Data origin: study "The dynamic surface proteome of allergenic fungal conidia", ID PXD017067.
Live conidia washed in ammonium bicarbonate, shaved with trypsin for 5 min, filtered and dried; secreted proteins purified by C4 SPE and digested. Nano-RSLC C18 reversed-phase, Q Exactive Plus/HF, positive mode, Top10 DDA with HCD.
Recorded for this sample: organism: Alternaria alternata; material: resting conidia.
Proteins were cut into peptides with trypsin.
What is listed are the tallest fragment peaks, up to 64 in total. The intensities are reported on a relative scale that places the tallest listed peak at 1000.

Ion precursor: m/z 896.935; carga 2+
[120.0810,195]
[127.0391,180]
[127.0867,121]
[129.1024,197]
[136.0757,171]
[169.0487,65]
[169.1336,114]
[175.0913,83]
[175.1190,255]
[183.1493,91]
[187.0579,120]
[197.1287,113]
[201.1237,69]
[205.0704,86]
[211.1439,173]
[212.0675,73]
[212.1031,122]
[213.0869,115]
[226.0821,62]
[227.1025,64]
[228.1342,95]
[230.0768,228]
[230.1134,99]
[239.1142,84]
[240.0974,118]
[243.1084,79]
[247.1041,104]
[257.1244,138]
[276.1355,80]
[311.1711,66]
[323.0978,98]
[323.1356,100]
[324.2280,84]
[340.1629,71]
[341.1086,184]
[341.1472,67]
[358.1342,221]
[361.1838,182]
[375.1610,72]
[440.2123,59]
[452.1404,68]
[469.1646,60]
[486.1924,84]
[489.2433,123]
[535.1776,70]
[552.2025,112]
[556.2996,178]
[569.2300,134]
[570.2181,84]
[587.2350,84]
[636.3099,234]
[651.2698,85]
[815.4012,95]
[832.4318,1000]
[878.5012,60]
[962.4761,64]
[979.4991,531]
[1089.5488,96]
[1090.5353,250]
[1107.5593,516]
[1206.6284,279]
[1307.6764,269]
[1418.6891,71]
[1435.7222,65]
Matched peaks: 175.1190 -> y1 +R; 361.1838 -> y3 +GE; 489.2433 -> y4 +Q; 636.3099 -> y5 +F; 832.4318 -> y7 +PV; 979.4991 -> y8 +F; 1107.5593 -> y9 +Q; 1206.6284 -> y10 +V; 1307.6764 -> y11 +T; 1435.7222 -> y12 +Q; 230.0768 -> b2 +DN; 358.1342 -> b3 +Q; 486.1924 -> b4 +Q; 587.2350 -> b5 +T; 815.4012 -> y7-17; 962.4761 -> y8-17; 1089.5488 -> y9-18; 1090.5353 -> y9-17; 212.0675 -> b2-18; 341.1086 -> b3-17; 469.1646 -> b4-17; 569.2300 -> b5-18; 570.2181 -> b5-17; 169.1336 -> int(PV-28); 197.1287 -> int(PV); 201.1237 -> int(TV); 212.1031 -> int(QT-18); 228.1342 -> int(VQ); 230.1134 -> int(QT); 243.1084 -> int(NQ); 257.1244 -> int(QQ); 276.1355 -> int(QF); 120.0810 -> imm(F)
Candidate peptides:
- DNQQTVQFPVFQGER (0.99)
Chemical formula: C78H117N23O26; Theoretical neutral mass: 1791.8540 Da; Explained intensity: 67%; Cleavages seen: 11 of 14; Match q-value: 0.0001; Observed mass: 1791.855 Da